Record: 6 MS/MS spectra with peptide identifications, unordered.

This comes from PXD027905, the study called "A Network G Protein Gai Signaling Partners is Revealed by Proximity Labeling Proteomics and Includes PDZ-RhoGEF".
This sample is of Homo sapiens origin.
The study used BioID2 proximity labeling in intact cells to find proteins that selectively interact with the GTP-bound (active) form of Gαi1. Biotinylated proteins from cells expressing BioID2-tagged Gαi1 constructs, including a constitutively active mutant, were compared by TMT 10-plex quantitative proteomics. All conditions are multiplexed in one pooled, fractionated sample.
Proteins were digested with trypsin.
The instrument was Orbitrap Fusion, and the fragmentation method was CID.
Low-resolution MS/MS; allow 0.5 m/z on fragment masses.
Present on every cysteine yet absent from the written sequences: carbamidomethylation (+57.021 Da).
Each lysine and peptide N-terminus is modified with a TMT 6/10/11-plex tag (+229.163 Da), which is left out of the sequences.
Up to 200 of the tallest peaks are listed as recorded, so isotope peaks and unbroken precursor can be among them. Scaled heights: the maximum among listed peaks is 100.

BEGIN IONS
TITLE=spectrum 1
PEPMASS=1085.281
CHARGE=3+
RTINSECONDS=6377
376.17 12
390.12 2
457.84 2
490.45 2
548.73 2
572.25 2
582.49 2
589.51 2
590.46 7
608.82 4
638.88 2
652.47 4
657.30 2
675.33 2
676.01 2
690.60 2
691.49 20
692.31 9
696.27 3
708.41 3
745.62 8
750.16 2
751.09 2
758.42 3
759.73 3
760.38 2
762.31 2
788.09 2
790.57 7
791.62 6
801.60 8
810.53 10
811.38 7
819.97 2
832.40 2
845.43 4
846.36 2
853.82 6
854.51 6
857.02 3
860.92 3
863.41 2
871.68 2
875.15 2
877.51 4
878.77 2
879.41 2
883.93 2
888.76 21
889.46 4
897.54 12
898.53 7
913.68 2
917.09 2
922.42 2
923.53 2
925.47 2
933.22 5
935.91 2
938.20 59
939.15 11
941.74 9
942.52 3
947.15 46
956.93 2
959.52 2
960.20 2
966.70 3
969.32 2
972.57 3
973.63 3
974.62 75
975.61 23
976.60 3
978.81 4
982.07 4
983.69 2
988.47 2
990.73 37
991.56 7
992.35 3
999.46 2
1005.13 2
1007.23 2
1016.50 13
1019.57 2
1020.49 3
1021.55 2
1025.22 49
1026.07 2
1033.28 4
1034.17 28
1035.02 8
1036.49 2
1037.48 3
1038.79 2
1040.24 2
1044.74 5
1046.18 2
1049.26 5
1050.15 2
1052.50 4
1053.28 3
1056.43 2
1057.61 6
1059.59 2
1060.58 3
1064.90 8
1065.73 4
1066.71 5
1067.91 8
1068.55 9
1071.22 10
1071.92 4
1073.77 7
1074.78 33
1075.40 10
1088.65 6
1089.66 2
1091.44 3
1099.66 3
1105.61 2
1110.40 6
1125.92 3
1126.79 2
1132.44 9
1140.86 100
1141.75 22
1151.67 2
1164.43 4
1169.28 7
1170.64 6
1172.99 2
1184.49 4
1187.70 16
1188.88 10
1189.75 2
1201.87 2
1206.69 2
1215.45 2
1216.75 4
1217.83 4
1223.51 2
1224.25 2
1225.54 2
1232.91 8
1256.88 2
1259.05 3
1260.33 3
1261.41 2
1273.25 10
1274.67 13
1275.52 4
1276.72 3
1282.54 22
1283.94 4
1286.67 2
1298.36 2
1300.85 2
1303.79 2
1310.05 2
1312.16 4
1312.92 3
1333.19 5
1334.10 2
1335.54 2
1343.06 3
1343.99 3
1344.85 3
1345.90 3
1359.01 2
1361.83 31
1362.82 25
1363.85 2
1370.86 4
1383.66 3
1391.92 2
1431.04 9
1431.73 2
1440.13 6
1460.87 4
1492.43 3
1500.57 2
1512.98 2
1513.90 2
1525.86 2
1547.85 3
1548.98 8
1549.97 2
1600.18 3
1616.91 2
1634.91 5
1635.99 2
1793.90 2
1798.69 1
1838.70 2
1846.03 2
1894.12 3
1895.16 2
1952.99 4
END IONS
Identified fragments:
376.17	y1 +K
590.46	y3 +TI
691.49	y4 +T
790.57	y5 +V
877.51	y6 +S
974.62	y7 +P
1187.70	y9 +VN
1274.67	y10 +S
1361.83	y11 +S
1460.87	y12 +V
1547.85	y13 +S
1634.91	y14 +S
1019.57	y18(2+)
745.62	b3 +GKT
941.74	b5 +PV
1216.75	b7 +FQ
810.53	b11(2+)
897.54	b13(2+) +SS
947.15	b14(2+) +V
990.73	b15(2+) +S
1034.17	b16(2+) +S
1140.86	b18(2+) +VN
1282.54	b21(2+) +PSV
1170.64	y9-17
801.60	b11-18(2+)
888.76	b13-18(2+)
938.20	b14-18(2+)
1025.22	b16-18(2+)
1273.25	b21-18(2+)
1431.04	b24-18(2+)
1074.78	b17-18(2+) or y19-18(2+)
692.31	y4 isotope
975.61	y7 isotope
1188.88	y9 isotope
1275.52	y10 isotope
1635.99	y14 isotope
Possible identities:
1. GKTPVFQSSQTSSVSSVNPSVTTIK (confidence 99%)
PTMs: only the fixed ones
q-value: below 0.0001
From protein: Golgin subfamily A member 5 (GOLGA5, Q8TBA6)
Organism: Homo sapiens

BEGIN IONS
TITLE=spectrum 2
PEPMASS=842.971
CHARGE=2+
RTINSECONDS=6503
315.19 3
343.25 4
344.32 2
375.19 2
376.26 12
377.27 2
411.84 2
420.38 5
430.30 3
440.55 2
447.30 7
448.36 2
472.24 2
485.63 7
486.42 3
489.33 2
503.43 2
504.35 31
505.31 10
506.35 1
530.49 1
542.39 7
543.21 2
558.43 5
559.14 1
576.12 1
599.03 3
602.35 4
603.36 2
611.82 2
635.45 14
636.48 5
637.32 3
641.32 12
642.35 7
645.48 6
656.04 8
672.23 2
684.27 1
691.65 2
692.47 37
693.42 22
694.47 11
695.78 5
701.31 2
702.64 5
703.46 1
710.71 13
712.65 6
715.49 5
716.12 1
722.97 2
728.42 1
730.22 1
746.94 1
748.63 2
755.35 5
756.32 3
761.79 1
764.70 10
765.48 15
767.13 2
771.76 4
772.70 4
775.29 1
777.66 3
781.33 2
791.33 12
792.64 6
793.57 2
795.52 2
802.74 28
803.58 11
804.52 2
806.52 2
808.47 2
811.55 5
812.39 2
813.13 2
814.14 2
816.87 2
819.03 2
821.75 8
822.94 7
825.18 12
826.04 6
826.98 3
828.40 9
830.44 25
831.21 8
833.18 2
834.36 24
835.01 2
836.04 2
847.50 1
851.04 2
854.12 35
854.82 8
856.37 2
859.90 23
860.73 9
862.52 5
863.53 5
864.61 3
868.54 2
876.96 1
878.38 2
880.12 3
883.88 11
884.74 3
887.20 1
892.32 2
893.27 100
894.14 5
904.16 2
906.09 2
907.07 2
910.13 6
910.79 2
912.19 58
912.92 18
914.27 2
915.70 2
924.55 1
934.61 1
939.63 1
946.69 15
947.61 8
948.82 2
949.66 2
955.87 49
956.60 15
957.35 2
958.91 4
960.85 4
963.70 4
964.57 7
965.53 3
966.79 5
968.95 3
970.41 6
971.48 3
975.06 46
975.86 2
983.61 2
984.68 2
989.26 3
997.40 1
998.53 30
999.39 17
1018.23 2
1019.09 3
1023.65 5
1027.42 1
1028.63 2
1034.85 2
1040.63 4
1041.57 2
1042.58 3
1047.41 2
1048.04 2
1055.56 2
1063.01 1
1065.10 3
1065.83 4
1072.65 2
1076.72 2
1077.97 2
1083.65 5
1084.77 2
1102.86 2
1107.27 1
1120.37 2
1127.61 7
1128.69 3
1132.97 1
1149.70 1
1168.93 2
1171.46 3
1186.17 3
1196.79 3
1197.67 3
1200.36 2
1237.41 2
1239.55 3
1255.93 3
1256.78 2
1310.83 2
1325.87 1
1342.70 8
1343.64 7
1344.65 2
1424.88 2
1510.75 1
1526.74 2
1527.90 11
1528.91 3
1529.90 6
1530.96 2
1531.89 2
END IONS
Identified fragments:
602.35	y5
715.49	y6 +L
983.61	y8 +HM
1040.63	y9 +G
1127.61	y10 +S
1342.70	y12 +SQ
343.25	b1 +L
430.30	b2 +S
558.43	b3 +Q
645.48	b4 +S
970.41	b7 +GHM
1083.65	b8 +L
1196.79	b9 +L
1310.83	b10 +N
472.24	y4-17
828.40	y7-18
315.19	a1
603.36	y5 isotope
971.48	b7 isotope
984.68	y8 isotope
1041.57	y9 isotope
1084.77	b8 isotope
1128.69	y10 isotope
1343.64	y12 isotope
Possible identities:
1. LSQSGHMLLNLSR (confidence 90%)
PTMs: only the fixed ones
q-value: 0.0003

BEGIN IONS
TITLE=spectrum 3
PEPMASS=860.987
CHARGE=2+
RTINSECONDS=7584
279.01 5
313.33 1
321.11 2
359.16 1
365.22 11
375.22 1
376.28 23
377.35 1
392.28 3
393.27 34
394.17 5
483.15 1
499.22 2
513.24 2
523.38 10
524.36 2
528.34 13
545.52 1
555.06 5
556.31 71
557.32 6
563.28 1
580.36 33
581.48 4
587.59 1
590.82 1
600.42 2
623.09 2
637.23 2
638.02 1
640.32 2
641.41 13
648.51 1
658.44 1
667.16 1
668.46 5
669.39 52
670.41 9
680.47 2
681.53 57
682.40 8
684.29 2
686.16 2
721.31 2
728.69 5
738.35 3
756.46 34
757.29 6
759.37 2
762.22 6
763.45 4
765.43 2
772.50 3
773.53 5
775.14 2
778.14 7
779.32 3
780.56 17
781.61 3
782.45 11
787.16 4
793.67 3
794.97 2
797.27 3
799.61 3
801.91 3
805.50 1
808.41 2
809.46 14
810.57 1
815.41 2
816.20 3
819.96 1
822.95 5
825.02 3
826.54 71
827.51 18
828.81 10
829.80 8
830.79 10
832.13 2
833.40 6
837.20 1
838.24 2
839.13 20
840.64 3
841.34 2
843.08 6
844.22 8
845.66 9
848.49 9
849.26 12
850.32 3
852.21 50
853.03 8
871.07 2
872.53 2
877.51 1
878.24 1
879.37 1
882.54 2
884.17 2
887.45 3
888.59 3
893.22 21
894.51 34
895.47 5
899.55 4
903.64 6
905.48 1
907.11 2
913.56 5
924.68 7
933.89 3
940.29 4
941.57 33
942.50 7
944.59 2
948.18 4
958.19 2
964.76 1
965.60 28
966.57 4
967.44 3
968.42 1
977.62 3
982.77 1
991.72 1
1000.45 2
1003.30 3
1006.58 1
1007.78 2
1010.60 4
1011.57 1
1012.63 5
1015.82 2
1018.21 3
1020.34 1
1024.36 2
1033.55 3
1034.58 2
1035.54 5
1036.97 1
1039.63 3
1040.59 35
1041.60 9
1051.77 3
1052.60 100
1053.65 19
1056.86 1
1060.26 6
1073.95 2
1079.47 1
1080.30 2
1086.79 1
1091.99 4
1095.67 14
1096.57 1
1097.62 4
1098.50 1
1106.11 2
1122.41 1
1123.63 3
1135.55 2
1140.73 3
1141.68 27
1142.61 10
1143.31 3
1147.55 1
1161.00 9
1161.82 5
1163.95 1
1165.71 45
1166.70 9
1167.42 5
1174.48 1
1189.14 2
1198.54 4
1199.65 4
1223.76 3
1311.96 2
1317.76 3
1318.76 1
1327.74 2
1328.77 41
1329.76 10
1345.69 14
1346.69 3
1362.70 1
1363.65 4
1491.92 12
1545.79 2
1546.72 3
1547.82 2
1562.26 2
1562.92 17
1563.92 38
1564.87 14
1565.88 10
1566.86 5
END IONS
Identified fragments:
376.28	y1 +K
523.38	y2 +F
580.36	y3 +G
681.53	y4 +T
780.56	y5 +V
894.51	y6 +N
965.60	y7 +A
1052.60	y8 +S
1165.71	y9 +I
1328.77	y10 +Y
393.27	b1 +Y
556.31	b2 +Y
669.39	b3 +I
756.46	b4 +S
827.51	b5 +A
941.57	b6 +N
1040.59	b7 +V
1141.68	b8 +T
1345.69	b10 +GF
738.35	b4-18
809.46	b5-18
1123.63	b8-18
1327.74	b10-18
365.22	a1
528.34	a2
641.41	a3
913.56	a6
1012.63	a7
1317.76	a10
852.21	precursor-18(2+)
377.35	y1 isotope
394.17	b1 isotope
524.36	y2 isotope
557.32	b2 isotope
581.48	y3 isotope
670.41	b3 isotope
682.40	y4 isotope
757.29	b4 isotope
781.61	y5 isotope
810.57	b5-18 isotope
895.47	y6 isotope
942.50	b6 isotope
966.57	y7 isotope
1041.60	b7 isotope
1053.65	y8 isotope
1142.61	b8 isotope
1166.70	y9 isotope
1329.76	y10 isotope
1346.69	b10 isotope
Possible identities:
1. YYISANVTGFK (confidence 99%)
PTMs: only the fixed ones
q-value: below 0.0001
From protein: Ceramide glucosyltransferase (UGCG, Q16739)
Organism: Homo sapiens

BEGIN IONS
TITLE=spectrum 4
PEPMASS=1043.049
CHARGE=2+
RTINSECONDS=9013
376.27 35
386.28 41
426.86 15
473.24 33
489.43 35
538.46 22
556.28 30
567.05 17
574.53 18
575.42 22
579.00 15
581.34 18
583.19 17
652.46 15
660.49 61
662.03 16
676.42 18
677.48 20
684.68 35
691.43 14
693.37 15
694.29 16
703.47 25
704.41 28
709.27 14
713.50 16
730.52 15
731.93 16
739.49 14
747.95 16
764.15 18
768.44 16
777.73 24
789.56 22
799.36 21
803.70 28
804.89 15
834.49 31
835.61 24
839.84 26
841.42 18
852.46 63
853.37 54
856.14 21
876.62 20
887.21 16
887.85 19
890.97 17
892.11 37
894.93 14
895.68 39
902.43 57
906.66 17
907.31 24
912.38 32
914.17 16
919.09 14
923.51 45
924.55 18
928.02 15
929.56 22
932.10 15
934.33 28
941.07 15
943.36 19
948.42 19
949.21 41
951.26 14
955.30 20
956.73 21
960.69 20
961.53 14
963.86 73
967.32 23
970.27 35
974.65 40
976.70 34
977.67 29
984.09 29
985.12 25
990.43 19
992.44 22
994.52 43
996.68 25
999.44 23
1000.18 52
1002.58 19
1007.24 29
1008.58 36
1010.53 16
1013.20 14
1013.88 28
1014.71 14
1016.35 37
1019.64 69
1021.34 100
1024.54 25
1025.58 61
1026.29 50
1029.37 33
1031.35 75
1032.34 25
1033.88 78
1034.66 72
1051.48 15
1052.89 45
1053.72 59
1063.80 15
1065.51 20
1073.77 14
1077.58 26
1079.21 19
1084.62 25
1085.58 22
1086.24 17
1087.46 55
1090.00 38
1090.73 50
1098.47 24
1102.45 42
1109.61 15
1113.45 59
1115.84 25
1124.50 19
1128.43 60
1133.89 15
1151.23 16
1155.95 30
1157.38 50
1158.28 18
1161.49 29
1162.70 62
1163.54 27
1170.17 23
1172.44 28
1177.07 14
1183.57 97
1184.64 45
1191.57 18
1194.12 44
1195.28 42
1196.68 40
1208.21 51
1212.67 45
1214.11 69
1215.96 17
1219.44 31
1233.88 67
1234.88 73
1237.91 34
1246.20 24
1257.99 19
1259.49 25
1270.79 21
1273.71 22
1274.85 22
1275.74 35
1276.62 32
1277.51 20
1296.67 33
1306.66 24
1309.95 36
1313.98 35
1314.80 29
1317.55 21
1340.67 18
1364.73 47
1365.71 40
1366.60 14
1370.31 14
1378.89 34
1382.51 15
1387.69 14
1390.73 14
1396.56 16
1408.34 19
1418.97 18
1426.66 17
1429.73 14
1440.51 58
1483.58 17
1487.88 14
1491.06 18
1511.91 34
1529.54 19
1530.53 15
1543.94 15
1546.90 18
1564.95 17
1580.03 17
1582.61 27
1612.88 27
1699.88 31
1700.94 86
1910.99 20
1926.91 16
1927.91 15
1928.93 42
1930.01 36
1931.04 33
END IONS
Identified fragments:
660.49	y6
789.56	y7 +E
902.43	y8 +L
1162.70	y10 +EM
1233.88	y11 +A
1364.73	y12 +M
1511.91	y13 +F
1612.88	y14 +T
1699.88	y15 +S
386.28	b2 +GV
473.24	b3 +S
574.53	b4 +T
852.46	b6 +FM
923.51	b7 +A
1183.57	b9 +EM
1296.67	b10 +L
1910.99	b16
703.47	b5-18
834.49	b6-18
924.55	b7 isotope
1163.54	y10 isotope
1184.64	b9 isotope
1365.71	y12 isotope
Possible identities:
1. GVSTFMAEMLETASILR (confidence 99%)
PTMs: only the fixed ones
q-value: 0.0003
From protein: DNA mismatch repair protein Msh2 (MSH2, P43246)
Organism: Homo sapiens

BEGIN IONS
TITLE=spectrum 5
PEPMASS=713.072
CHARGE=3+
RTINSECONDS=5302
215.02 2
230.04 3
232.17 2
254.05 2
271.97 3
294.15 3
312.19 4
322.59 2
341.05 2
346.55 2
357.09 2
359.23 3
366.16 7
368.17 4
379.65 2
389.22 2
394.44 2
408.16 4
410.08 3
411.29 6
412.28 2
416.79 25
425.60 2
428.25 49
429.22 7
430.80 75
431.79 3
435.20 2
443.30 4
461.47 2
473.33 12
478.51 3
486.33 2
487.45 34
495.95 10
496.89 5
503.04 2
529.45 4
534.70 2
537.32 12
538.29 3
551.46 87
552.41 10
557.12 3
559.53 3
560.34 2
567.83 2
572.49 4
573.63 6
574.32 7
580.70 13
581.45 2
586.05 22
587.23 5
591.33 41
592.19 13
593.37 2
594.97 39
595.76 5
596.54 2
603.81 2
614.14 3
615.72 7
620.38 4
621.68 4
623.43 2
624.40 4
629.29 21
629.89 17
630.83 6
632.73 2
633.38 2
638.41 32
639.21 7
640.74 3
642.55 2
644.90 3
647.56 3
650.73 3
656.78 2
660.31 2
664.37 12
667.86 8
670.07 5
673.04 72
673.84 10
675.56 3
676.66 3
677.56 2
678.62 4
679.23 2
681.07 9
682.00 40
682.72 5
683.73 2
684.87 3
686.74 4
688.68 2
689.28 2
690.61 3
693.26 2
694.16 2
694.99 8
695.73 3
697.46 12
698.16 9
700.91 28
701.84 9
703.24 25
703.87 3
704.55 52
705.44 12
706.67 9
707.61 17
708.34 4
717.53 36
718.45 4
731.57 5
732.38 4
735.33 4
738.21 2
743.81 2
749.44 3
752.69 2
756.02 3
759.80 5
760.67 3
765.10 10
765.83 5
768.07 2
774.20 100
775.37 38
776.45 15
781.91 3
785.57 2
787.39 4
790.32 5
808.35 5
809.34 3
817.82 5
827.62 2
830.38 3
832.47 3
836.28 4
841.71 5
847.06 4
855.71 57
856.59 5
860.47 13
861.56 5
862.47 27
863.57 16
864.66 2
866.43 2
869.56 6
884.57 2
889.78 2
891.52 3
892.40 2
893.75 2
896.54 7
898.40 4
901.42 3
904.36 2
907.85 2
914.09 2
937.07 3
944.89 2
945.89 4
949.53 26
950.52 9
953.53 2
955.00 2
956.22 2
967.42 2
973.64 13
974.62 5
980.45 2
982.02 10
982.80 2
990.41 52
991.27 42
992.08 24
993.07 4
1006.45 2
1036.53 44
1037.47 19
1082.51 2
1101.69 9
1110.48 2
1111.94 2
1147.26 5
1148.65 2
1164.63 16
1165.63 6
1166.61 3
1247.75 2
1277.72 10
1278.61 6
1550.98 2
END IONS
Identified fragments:
428.25	y4
591.33	y5 +Y
704.55	y6 +L
862.47	y8 +SA
949.53	y9 +S
1036.53	y10 +S
1164.63	y11 +Q
1277.72	y12 +I
703.87	y13(2+) +E
731.57	b3 +KGS
860.47	b4 +E
430.80	b4(2+)
973.64	b5 +I
487.45	b5(2+)
1101.69	b6 +Q
551.46	b6(2+)
594.97	b7(2+) +S
638.41	b8(2+) +S
682.00	b9(2+) +S
717.53	b10(2+) +A
774.20	b11(2+) +L
855.71	b12(2+) +Y
982.02	b15(2+) +PVG
629.29	b8-18(2+)
673.04	b9-18(2+)
765.10	b11-18(2+)
429.22	y4 isotope
592.19	y5 isotope
705.44	y6 isotope
861.56	b4 isotope
863.57	y8 isotope
950.52	y9 isotope
974.62	b5 isotope
1037.47	y10 isotope
1165.63	y11 isotope
1278.61	y12 isotope
Possible identities:
1. KGSEIQSSSALYPVGR (confidence 99%)
PTMs: only the fixed ones
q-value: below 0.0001
From protein: Histone-lysine N-methyltransferase 2A (KMT2A, Q03164)
Organism: Homo sapiens

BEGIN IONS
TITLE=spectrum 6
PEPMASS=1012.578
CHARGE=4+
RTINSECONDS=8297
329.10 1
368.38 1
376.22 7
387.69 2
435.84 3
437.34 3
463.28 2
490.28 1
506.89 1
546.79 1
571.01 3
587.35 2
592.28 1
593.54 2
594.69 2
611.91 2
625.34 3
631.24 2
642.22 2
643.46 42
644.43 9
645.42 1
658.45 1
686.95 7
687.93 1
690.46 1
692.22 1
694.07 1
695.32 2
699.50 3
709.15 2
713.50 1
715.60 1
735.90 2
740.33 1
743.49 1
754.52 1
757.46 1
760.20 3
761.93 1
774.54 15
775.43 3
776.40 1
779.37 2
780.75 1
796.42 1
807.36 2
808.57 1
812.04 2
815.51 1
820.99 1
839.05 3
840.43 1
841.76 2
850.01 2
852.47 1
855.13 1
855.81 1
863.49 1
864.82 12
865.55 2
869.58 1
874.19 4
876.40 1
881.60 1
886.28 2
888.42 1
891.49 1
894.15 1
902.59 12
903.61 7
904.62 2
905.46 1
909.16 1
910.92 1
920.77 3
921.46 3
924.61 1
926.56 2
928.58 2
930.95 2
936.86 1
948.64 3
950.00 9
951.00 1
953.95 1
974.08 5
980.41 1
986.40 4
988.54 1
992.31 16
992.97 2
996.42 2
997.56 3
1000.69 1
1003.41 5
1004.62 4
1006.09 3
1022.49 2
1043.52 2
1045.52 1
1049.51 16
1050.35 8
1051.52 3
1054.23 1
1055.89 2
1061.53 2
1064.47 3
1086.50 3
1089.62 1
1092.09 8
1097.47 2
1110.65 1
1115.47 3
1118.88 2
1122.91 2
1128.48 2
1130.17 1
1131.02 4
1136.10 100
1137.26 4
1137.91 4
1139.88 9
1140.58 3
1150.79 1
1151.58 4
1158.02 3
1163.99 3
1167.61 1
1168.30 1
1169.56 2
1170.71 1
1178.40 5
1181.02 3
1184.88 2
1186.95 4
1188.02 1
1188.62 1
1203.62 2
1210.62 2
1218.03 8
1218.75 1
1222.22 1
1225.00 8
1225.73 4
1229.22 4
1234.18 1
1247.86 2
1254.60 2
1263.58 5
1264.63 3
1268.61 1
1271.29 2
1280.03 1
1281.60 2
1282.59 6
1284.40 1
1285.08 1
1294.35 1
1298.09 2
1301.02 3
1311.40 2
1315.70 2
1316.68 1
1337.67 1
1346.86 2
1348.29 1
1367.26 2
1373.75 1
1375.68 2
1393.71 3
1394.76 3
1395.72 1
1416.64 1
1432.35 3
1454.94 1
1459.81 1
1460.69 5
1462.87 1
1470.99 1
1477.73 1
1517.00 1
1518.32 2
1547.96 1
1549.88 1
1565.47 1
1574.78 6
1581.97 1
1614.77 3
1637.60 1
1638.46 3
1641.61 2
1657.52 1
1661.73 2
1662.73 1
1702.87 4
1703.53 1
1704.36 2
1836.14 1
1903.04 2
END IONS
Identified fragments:
376.22	y1 +K
643.46	y4 +PGI
774.54	y5 +M
902.59	y6 +Q
1315.70	y10
1049.51	y28(3+)
686.95	b10(2+)
950.00	b17(2+)
1006.09	b18(2+) +L
1139.88	b21(2+) +PGI
644.43	y4 isotope
775.43	y5 isotope
903.61	y6 isotope
1316.68	y10 isotope
Possible identities:
1. GSLGATGEIKGPTVGGGLPGIGVQGLEGNLQMPGIK (confidence 90%)
PTMs: only the fixed ones
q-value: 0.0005
From protein: Neuroblast differentiation-associated protein AHNAK (AHNAK, Q09666)
Organism: Homo sapiens